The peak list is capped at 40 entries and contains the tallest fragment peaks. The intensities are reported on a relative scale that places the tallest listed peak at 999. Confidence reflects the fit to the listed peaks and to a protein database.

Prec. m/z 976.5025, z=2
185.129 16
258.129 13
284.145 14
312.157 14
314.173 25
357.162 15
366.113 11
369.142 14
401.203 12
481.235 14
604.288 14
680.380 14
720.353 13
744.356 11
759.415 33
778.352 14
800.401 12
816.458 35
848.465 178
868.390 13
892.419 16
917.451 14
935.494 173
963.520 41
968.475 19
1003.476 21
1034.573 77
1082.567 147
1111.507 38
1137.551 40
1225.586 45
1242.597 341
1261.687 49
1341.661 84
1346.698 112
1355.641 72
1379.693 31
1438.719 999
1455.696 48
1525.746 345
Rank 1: ALELSPVC[Carbamidomethyl]FSPAYAASLR
Posterior probability: 99%
Matched intensity: 73% | Backbone bonds with an ion: 10 of 17 | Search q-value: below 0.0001 | Precursor neutral mass: 1950.990 Da
Labelled peaks: 680.380 [y_6] | 848.465 [y_8] | 935.494 [y_9] | 1082.567 [y_10] | 1242.597 [y_11] | 1341.661 [y_12] | 1438.719 [y_13] | 1525.746 [y_14] | 185.129 [b_2] | 314.173 [b_3] | 357.162 [internal-PVC[Carbamidomethyl]]

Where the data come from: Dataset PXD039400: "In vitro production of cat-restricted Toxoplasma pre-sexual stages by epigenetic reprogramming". The study covers Homo sapiens and Toxoplasma gondii RH. Proteolysis was carried out with trypsin. What were the spectra measured on? Q Exactive HF.